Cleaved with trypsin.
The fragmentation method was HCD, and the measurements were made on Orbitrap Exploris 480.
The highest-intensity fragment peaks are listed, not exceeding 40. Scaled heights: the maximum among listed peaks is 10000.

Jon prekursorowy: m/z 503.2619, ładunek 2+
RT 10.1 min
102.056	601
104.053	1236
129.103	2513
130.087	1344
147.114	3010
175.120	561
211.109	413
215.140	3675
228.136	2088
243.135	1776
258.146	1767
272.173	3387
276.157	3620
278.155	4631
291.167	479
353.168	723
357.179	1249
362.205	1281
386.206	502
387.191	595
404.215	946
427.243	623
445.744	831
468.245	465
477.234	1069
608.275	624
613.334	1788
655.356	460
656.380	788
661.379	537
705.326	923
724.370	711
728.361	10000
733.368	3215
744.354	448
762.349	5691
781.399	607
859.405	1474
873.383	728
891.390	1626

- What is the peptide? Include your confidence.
  DRLVEDMK
Certainty: 90%

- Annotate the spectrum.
  b6 (728.361), y2 (278.155), y1 (147.114), y1-H2O (129.103), b5 (613.334), b7 (859.405), y1-NH3 (130.087), imm. M (104.053), y7²⁺ (445.744), imm. E (102.056)
Likely co-fragmented peptide: IEGPMDAGSK, 2+, precursor 502.74. Ions: b2 (243.135), y3 (291.167), y4 (362.205), y5 (477.234), y6 (608.275), y7 (705.326), y8 (762.349), y9 (891.390)